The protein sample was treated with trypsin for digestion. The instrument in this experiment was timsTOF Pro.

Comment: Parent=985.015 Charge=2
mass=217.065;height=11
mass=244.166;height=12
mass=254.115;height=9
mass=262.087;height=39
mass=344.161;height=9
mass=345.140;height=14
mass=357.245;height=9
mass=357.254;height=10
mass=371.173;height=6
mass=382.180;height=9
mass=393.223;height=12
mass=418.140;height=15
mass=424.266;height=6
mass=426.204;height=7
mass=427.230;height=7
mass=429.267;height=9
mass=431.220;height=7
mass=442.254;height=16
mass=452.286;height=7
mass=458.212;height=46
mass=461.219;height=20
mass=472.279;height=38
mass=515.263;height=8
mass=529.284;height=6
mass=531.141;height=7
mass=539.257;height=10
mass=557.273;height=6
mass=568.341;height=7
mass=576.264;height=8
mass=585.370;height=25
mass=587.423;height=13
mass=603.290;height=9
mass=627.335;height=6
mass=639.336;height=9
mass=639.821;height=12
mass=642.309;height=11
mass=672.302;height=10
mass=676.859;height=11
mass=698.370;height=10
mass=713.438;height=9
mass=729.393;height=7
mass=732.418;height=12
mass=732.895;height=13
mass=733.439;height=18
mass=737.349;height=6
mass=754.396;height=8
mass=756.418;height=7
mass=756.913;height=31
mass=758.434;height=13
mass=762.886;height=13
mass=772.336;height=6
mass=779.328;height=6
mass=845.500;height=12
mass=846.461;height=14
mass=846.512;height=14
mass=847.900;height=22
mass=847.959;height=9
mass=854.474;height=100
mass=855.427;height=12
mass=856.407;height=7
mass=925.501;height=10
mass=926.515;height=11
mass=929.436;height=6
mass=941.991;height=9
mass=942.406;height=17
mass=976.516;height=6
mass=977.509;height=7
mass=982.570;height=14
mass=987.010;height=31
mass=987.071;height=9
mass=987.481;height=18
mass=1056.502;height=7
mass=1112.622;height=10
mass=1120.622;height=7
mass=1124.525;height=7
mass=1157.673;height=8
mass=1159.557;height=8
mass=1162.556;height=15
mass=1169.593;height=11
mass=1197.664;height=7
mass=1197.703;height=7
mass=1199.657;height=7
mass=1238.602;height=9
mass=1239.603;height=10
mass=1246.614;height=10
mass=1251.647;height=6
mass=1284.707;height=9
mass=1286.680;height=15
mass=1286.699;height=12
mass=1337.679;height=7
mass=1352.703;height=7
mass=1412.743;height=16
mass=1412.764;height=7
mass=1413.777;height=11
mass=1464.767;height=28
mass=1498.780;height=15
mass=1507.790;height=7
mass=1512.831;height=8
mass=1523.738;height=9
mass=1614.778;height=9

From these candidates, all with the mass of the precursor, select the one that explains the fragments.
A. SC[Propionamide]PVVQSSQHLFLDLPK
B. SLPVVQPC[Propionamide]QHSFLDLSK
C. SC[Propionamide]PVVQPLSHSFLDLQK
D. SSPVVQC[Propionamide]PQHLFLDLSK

The answer is SC[Propionamide]PVVQSSQHLFLDLPK, option A. Matched ions (b and y): 16 for A, 3 for B, 7 for C and 3 for D.

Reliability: secure, 99%
Fragment matches: y2 = 244.17; y3 = 357.25; y4 = 472.28; y5 = 585.37; y6 = 732.42; y7 = 845.50; y8 = 982.57; y10 = 1197.66; y11 = 1284.71; y12 = 1412.74; y13²⁺ = 756.42; y15²⁺ = 854.47; b2 = 262.09; b4 = 458.21; b5 = 557.27; b10 = 1124.53; y5-NH3 = 568.34; y12-NH3²⁺ = 698.37; b5-H2O = 539.26; a5 = 529.28; prec-NH3²⁺ = 976.52; int C[Propionamide]PV = 371.17